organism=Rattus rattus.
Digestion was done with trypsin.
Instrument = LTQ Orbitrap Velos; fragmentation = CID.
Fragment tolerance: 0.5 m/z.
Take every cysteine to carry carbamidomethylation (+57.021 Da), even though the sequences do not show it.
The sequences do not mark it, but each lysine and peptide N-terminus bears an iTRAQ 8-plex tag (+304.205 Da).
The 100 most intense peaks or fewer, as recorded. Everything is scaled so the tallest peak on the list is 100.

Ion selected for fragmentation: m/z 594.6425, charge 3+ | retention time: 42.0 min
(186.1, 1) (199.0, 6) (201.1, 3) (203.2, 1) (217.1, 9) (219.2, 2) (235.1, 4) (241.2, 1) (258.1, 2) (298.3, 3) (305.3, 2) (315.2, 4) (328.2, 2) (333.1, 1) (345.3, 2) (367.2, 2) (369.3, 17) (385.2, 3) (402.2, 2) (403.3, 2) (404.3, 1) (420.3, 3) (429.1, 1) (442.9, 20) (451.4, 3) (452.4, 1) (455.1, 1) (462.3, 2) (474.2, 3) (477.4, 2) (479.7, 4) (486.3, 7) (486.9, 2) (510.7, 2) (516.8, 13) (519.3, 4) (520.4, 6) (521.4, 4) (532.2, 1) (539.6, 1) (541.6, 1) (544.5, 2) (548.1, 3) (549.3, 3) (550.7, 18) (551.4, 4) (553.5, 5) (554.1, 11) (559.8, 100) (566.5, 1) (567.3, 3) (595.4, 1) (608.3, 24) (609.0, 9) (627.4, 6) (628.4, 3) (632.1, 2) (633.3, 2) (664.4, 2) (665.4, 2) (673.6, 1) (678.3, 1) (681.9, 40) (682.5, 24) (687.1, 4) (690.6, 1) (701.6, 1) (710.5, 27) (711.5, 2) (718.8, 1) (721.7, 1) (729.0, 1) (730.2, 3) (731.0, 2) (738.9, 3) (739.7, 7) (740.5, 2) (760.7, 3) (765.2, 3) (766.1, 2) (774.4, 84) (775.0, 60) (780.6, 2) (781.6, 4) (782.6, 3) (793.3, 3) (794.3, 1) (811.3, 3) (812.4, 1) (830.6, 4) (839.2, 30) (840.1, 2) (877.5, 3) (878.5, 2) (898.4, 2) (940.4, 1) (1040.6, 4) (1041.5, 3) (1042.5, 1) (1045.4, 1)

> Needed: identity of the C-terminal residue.
Serine, S.

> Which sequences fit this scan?
KFSEDFGQES, probability 0.99

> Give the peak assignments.
235.1 (y2), 420.3 (y4), 567.3 (y5), 811.3 (y7), 369.3 (b1(2+)), 442.9 (b2(2+)), 550.7 (b4(2+)), 608.3 (b5(2+)), 681.9 (b6(2+)), 710.5 (b7(2+)), 774.4 (b8(2+)), 839.2 (b9(2+)), 217.1 (y2-H2O), 402.2 (y4-H2O), 812.4 (y7+i)

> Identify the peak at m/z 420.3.
m/z 420.3 is labelled y4, which refers to the last 4 residues (GQES), charge 1+.

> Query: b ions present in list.
b1, b2, b4, b5, b6, b7, b8 and b9.